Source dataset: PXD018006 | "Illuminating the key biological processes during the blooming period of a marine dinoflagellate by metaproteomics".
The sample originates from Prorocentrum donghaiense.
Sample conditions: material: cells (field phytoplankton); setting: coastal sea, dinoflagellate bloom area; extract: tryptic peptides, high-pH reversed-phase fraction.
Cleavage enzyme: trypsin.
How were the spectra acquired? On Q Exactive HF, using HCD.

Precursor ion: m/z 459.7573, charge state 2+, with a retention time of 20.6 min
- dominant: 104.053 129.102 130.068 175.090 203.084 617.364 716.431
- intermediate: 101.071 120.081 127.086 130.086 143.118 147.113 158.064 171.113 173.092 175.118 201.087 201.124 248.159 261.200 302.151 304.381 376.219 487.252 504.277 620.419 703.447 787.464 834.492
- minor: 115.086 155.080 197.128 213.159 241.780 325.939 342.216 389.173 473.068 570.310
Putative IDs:
1. MAVLQGATK, 99%
Modifications: none
Molecular formula: C39H71N11O12S
Mass error: -0.4 ppm
Intensity explained: 78%
Bond coverage: 7 of 8
Neutral mass: 917.500 Da
Residues whose order the peaks leave open: G6-A7
What each peak is: 147.11 -> y1 | 248.16 -> y2 | 376.22 -> y4 | 504.28 -> y5 | 617.36 -> y6 | 716.43 -> y7 | 787.46 -> y8 | 203.08 -> b2 | 302.15 -> b3 | 129.10 -> y1-H2O | 130.09 -> y1-NH3 | 487.25 -> y5-NH3 | 175.09 -> a2 | 143.12 -> int(AV-CO) | 155.08 -> int(AT-H2O) | 171.11 -> int(AV) | 173.09 -> int(AT) | 213.16 -> int(VL) | 101.07 -> Imm-Q | 104.05 -> Imm-M